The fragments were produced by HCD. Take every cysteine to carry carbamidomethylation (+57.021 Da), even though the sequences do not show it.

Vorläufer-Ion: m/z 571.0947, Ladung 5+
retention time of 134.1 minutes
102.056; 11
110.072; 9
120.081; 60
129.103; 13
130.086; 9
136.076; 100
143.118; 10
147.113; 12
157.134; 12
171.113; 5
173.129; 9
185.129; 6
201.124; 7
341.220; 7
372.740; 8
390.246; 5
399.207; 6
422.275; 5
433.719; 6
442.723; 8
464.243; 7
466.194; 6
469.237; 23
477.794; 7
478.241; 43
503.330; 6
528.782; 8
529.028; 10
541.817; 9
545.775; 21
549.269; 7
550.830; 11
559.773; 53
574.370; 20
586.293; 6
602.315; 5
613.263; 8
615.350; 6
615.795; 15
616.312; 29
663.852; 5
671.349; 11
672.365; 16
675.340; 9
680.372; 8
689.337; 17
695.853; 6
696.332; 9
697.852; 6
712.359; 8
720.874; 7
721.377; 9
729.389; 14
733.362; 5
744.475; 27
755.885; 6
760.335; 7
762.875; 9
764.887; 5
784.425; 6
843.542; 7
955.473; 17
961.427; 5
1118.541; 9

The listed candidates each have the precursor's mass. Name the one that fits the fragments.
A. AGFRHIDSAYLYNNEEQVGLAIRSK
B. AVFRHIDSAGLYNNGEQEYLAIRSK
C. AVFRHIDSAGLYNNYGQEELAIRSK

Answer: A, AGFRHIDSAYLYNNEEQVGLAIRSK.

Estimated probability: 99%
Assignments:
mz,ion
147.113,y1
390.246,y3
503.330,y4
574.370,y5
744.475,y7
372.740,y7++
843.542,y8
422.275,y8++
550.830,y10++
615.350,y11++
672.365,y12++
729.389,y13++
399.207,b7++
442.723,b8++
955.473,b9
478.241,b9++
1118.541,b10
559.773,b10++
616.312,b11++
697.852,b12++
129.103,y1-H2O
130.086,y1-NH3
477.794,y9-NH3++
541.817,y10-H2O++
663.852,y12-NH3++
720.874,y13-NH3++
433.719,b8-H2O++
469.237,b9-H2O++
689.337,b12-NH3++
143.118,GL-CO internal
157.134,LA-CO internal
171.113,GL internal
185.129,LA internal
341.220,VGLA internal
102.056,Imm-E
110.072,Imm-H
120.081,Imm-F
136.076,Imm-Y
721.377,y13-NH3++ iso1